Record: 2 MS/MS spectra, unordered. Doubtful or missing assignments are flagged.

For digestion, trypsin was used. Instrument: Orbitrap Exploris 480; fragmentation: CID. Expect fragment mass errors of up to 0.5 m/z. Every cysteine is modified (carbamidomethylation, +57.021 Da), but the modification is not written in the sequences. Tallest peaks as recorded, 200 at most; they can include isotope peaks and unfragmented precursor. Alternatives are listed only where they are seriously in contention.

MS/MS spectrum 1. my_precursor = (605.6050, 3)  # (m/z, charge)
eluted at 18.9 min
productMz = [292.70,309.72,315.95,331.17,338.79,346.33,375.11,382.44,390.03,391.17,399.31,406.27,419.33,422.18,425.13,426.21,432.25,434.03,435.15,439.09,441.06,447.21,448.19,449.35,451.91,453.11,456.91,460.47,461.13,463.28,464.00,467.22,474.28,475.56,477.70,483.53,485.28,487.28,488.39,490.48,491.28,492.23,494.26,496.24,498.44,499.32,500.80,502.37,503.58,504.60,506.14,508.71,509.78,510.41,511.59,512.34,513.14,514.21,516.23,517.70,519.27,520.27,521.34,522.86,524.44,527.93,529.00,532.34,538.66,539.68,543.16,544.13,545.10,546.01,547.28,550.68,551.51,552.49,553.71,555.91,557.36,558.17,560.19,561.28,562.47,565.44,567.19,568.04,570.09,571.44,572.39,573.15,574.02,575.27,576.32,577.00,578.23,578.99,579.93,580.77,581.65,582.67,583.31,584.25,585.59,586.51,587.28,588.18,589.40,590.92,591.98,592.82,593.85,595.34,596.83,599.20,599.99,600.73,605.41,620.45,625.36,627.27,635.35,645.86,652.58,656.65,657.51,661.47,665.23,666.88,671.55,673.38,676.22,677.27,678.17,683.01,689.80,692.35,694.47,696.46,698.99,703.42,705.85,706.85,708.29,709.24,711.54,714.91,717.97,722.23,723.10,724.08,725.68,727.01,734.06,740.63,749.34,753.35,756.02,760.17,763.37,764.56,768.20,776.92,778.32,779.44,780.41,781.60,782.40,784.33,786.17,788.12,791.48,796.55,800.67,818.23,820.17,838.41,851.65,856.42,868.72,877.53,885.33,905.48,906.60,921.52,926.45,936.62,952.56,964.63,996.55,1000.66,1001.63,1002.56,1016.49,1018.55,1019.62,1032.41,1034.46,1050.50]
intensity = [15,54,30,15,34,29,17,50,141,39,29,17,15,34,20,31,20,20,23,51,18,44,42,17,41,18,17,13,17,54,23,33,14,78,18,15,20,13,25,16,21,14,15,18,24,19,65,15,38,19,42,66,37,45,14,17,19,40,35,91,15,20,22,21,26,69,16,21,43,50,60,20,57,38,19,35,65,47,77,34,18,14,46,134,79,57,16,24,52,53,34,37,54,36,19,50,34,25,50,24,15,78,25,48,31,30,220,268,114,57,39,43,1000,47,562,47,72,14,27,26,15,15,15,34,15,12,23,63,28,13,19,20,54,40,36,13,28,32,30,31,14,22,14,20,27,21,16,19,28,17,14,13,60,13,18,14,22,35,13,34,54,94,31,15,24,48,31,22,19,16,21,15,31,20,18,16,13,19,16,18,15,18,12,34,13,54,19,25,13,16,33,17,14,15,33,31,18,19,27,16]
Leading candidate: no peptide assigned

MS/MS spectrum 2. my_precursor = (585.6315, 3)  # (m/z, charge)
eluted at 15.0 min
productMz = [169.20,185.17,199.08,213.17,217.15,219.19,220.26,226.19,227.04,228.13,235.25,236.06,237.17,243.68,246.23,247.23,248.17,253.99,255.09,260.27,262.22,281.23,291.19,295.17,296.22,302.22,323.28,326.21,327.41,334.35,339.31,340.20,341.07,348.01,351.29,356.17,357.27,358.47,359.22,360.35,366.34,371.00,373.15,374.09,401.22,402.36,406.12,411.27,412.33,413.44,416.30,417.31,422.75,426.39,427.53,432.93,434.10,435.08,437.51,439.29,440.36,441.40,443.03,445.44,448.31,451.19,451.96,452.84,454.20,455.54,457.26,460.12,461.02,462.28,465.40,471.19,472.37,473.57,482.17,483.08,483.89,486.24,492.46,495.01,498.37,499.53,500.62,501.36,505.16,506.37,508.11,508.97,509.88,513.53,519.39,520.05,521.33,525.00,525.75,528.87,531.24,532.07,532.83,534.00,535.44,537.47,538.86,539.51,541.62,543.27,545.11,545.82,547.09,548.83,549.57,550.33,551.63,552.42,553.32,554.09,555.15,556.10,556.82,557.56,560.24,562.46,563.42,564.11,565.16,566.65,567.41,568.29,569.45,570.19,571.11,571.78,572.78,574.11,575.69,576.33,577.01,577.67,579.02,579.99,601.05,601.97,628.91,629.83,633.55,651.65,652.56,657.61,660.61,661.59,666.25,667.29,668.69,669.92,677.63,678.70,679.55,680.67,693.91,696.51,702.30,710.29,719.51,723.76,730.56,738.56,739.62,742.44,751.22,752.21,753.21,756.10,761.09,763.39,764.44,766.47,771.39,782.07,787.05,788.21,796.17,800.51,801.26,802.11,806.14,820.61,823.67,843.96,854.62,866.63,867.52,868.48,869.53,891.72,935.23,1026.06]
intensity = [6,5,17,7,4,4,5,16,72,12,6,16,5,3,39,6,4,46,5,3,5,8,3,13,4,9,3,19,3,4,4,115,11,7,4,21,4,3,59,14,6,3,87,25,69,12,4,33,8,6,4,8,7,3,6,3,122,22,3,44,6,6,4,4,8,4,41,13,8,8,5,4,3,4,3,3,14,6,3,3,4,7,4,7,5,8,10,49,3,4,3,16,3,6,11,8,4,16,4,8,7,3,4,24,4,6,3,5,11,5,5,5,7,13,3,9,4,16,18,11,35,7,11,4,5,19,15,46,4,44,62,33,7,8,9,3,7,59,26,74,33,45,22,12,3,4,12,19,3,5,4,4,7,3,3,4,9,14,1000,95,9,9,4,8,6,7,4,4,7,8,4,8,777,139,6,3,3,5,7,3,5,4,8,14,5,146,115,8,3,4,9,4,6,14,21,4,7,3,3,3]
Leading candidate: none found